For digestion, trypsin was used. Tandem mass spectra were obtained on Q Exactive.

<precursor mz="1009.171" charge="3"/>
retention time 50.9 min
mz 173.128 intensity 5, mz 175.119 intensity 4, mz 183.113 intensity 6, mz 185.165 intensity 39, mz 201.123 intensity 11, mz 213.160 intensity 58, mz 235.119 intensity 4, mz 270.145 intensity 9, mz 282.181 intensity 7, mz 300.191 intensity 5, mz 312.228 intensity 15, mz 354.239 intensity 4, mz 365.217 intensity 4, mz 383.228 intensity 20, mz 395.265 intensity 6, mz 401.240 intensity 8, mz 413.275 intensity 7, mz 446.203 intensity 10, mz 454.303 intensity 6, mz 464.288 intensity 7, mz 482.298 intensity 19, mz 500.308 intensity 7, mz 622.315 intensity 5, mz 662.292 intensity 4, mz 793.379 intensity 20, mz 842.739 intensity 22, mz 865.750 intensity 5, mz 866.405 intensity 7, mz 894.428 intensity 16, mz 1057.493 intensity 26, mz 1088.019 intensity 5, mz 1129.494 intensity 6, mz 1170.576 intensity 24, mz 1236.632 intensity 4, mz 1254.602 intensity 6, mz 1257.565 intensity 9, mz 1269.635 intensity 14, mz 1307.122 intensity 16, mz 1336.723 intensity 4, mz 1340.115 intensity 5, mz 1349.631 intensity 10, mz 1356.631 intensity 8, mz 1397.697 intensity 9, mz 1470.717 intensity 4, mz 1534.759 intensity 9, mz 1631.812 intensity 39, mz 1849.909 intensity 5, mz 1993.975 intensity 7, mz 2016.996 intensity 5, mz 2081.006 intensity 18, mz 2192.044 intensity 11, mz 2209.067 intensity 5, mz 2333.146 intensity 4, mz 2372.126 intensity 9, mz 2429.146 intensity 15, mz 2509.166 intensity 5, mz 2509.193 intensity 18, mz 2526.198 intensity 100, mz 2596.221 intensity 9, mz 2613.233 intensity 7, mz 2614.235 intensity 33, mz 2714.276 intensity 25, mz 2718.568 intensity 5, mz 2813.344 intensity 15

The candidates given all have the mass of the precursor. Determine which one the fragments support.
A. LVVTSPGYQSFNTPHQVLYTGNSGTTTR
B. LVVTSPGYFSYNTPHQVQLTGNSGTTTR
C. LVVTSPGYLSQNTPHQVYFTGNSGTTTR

Candidate A: LVVTSPGYQSFNTPHQVLYTGNSGTTTR. Number of matched b and y ions: 24 for A, 16 for B and 16 for C.

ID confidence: 99%
Fragment annotation:
173.13 int. VT-CO
175.12 y1
183.11 int. VT-H2O
185.17 a2
201.12 int. VT
213.16 b2
235.12 int. PH
282.18 int. VVT-H2O
300.19 int. VVT
312.23 b3
395.27 b4-H2O
413.28 b4
446.20 int. PGYQ
482.30 b5-H2O
500.31 b5
622.32 y6
793.38 y8
894.43 y9
1057.49 y10
1170.58 y11
1254.60 y23-H2O++
1269.64 y12
1307.12 y24++
1397.70 y13
1534.76 y14
1631.81 y15
1993.98 y18
2081.01 y19
2192.04 y20-NH3
2209.07 y20
2372.13 y21
2429.15 y22
2509.17 y23-NH3
2526.20 y23
2596.22 y24-NH3
2613.23 y24
2714.28 y25
2813.34 y26